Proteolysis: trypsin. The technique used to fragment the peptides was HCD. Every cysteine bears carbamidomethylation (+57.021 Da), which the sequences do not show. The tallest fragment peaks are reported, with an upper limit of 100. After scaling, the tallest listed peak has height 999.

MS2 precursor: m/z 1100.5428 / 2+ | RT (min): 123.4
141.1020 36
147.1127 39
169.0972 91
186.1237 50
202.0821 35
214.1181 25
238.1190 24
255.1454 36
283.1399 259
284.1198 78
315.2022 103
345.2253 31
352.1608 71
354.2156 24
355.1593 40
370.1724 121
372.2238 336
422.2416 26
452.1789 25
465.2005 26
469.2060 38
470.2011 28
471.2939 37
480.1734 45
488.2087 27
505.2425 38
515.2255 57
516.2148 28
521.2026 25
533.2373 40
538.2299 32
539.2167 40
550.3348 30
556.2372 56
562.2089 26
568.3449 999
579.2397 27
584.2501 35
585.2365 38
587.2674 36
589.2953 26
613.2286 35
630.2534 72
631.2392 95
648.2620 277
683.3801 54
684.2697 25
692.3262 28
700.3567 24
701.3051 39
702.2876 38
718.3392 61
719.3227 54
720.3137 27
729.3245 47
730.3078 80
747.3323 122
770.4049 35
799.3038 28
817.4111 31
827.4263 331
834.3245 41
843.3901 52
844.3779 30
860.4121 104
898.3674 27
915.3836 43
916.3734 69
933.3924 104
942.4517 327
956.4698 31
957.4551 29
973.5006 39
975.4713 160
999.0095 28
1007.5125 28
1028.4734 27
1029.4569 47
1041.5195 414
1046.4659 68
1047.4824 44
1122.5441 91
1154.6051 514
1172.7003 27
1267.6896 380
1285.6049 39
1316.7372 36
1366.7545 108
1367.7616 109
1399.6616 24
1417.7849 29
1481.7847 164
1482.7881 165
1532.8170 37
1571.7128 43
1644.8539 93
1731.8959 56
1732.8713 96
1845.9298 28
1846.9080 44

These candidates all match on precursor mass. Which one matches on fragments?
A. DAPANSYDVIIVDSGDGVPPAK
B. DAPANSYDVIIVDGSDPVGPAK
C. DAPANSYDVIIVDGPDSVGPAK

Choose B, DAPANSYDVIIVDGSDPVGPAK.

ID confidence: 95%
Assigned peaks: int(AP-CO) (141.1020), y1 (147.1127), int(AP) (169.0972), int(NS) (202.0821), int(PAN) (283.1399), b3 (284.1198), y3 (315.2022), y4-H2O (354.2156), b4 (355.1593), int(PANS) (370.1724), y4 (372.2238), int(PVGPA) (422.2416), b5-NH3 (452.1789), int(SYDV) (465.2005), b5 (469.2060), y5 (471.2939), int(NSYD) (480.1734), int(PANSY) (533.2373), b6-H2O (538.2299), b6-NH3 (539.2167), b6 (556.2372), y6 (568.3449), int(PANSYD) (648.2620), y7 (683.3801), y8 (770.4049), y9 (827.4263), b8 (834.3245), b9-H2O (915.3836), b9-NH3 (916.3734), b9 (933.3924), y10 (942.4517), y20-NH3^2 (999.0095), y20^2 (1007.5125), b10-H2O (1028.4734), b10-NH3 (1029.4569), y11 (1041.5195), b10 (1046.4659), y12 (1154.6051), y13 (1267.6896), y14 (1366.7545), y14 iso1 (1367.7616), y15 (1481.7847), y15 iso1 (1482.7881), y16 (1644.8539), y17 (1731.8959), y18 (1845.9298)